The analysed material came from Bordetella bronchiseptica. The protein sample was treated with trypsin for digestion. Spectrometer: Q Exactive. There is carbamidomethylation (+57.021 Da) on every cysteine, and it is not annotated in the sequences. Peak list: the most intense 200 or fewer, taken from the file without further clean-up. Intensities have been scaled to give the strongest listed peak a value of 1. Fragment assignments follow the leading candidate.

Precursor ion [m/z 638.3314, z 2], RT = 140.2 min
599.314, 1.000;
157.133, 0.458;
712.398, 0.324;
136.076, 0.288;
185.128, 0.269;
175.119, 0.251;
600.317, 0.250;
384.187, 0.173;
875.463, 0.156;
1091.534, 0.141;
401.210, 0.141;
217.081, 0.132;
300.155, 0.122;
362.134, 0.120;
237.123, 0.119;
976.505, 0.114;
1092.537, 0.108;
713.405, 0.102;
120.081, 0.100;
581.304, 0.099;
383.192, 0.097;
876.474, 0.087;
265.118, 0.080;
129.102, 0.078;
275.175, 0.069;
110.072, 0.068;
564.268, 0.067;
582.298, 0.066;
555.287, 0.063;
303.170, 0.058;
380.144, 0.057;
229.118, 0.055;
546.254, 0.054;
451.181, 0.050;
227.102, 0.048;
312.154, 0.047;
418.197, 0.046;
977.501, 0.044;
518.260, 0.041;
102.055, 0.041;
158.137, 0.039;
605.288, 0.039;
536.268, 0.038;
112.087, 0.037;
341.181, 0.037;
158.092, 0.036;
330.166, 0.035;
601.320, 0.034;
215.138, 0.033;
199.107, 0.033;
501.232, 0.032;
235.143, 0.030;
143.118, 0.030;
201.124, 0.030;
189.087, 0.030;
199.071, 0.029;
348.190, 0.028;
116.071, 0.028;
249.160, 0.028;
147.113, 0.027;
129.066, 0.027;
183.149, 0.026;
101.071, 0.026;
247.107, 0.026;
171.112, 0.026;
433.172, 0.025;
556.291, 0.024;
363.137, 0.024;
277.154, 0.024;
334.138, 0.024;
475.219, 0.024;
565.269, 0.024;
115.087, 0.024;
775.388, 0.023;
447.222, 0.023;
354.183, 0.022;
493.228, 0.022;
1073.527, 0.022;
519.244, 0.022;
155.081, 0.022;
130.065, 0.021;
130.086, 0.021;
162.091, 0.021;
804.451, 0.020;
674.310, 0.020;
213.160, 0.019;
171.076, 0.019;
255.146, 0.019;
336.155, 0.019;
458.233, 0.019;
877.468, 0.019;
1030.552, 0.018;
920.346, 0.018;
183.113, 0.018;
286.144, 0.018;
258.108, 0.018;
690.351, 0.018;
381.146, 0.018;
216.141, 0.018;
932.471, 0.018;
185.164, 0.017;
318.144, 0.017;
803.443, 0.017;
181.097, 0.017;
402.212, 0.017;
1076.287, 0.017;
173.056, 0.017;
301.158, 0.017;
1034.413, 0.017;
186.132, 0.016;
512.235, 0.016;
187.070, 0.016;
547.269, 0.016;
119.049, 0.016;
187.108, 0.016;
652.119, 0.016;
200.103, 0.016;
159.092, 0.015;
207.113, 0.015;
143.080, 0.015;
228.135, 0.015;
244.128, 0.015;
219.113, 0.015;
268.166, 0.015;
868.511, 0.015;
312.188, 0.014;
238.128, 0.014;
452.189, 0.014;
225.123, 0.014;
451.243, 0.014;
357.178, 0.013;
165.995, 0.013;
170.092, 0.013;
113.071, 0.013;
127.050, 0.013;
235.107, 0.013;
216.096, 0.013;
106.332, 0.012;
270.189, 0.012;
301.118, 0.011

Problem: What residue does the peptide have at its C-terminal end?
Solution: R, arginine.

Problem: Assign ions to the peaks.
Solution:
599.314: y5
157.133: a2
712.398: y6
136.076: imm Y
185.128: b2
175.119: y1
600.317: y5 M+1
384.187: y3-NH3
1091.534: y9
217.081: internal DT
300.155: b3
362.134: internal DTY-H2O
237.123: internal TY-CO
976.505: y8
1092.537: y9 M+1
713.405: y6 M+1
581.304: y5-H2O
383.192: b4-H2O
265.118: internal TY
564.268: b5
380.144: internal DTY
229.118: internal LD
546.254: b5-H2O
227.102: internal PE
312.154: internal LDT-H2O
977.501: y8 M+1
102.055: imm E
158.137: a2 M+1
536.268: a5
112.087: imm R-NH3
158.092: y1-NH3
330.166: internal LDT
601.320: y5 M+2
199.107: internal PT
201.124: internal LD-CO
189.087: internal DT-CO
199.071: internal DT-H2O
348.190: y6-NH3++
249.160: internal YI-CO
247.107: internal TY-H2O
171.112: internal PT-CO
363.137: internal DTY-H2O M+1
277.154: internal YI
565.269: b5 M+1
493.228: internal LDTY
1073.527: y9-H2O
381.146: internal DTY M+1
181.097: internal PT-H2O
301.158: b3 M+1
186.132: b2 M+1
238.128: internal TY-CO M+1

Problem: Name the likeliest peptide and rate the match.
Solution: ALDTYIPTPER (confidence 0.99)